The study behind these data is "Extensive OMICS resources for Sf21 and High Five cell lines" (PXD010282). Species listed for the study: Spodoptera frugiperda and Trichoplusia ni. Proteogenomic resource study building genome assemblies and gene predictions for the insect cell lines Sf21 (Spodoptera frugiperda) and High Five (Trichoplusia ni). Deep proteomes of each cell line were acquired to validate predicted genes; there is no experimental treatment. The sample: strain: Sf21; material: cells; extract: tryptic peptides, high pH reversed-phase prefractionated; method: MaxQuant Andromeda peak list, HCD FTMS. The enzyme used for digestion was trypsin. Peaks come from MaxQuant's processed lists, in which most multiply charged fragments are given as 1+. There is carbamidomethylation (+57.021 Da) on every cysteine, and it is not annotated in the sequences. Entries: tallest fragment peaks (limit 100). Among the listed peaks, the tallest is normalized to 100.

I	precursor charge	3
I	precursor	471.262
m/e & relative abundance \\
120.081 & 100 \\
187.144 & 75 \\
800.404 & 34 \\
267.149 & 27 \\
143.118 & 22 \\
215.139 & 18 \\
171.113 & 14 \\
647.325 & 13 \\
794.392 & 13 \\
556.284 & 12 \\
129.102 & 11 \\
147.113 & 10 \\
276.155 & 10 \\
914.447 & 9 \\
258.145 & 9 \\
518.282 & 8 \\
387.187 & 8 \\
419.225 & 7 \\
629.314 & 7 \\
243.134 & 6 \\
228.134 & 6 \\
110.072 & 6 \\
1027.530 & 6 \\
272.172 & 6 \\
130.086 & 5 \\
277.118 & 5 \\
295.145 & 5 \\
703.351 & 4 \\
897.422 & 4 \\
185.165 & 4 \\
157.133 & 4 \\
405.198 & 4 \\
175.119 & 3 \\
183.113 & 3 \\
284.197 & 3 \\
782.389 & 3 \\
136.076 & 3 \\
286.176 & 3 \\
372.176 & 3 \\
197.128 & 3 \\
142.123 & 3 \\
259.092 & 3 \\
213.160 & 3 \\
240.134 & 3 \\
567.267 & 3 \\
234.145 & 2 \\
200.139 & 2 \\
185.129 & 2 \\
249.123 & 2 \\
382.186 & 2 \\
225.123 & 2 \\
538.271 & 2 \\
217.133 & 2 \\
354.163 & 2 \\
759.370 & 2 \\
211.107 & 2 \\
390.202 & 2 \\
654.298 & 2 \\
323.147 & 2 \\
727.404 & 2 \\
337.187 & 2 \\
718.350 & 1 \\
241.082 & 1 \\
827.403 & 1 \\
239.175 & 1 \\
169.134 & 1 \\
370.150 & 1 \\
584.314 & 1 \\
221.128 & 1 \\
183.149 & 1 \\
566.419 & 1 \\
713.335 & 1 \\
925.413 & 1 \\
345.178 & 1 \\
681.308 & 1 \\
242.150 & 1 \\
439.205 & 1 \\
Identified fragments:
y1 +K: 147.113
y2 +S: 234.145
y4 +GQ: 419.225
y5 +H: 556.284
y6 +F: 703.351
y7 +P: 800.404
y8 +N: 914.447
y9 +L: 1027.530
b2 +TL: 215.139
b3 +A: 286.176
y1-H2O: 129.102
y1-NH3: 130.086
y3-NH3: 345.178
y5-H2O: 538.271
y7-H2O: 782.389
y8-NH3: 897.422
b2-H2O: 197.128
a2: 187.144
internal AV-CO: 143.118
internal LA-CO: 157.133
internal AV: 171.113
internal LA: 185.129
internal VL-CO: 185.165
internal LN-CO: 200.139
internal VL: 213.160
internal LN: 228.134
internal LAV: 284.197
internal HGQ: 323.147
internal PFH: 382.186
internal PFHG: 439.205
internal PFHGQ: 567.267
internal PFHGQS: 654.298
imm. H: 110.072
imm. F: 120.081
Matches:
1. TLAVLNPFHGQSK | 99%
Mods: none; Chemical formula: C64H102N18O18; Explained intensity: 69%; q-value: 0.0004; Precursor neutral mass: 1410.764 Da; Order not fixed by the main ion series: T1-L2, G10-Q11